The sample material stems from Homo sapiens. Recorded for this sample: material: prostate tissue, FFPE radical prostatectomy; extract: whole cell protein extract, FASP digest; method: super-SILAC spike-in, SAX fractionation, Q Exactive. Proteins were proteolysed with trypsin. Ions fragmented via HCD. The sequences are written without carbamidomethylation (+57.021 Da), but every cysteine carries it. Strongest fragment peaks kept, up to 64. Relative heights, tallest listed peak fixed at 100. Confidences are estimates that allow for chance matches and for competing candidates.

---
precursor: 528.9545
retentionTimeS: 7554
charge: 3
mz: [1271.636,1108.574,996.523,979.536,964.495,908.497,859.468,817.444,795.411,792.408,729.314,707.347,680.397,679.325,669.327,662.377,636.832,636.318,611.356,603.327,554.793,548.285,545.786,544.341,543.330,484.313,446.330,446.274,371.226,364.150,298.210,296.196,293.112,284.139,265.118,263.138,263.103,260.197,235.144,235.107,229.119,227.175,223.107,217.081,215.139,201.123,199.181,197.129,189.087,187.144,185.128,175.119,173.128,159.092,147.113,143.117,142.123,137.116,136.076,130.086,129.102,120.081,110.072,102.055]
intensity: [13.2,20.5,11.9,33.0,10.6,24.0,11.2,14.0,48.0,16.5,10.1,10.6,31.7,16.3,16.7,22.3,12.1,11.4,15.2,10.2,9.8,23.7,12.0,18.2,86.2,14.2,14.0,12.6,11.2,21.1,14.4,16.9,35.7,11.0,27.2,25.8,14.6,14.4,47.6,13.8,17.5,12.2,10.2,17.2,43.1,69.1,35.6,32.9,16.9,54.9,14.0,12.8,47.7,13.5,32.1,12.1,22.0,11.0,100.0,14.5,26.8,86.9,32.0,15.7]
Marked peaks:
  136.076 immonium Y
  543.330 y4
  201.123 int. TV
  187.144 a2
  795.411 y6
  173.128 int. TV-CO
  235.144 int. VY-CO
  215.139 b2
  293.112 int. YE
  979.536 y8
  197.129 b2-H2O
  147.113 y1
  110.072 immonium H
  680.397 y5
  265.118 int. YE-CO
  129.102 y1-H2O
  263.138 int. VY
  908.497 y7
  364.150 int. YEA
  1108.574 y9
  229.119 int. LN(+0.98)
  296.196 b3-H2O
  102.055 immonium E
  130.086 y1-NH3
  260.197 y2
  185.128 int. AL
  159.092 immonium W
  1271.636 y10
  446.274 y3
  545.786 y9-H2O++
  636.318 y10++
  284.139 int. PW
  554.793 y9++
Proposed sequence: ITVYEALN(+0.98)HPWLK (very strong)
PTMs: deamidation on N8
Precursor error: +4.3 ppm
Matched intensity: 65%
Backbone bonds with an ion: 11 of 12
Precursor neutral mass: 1583.842 Da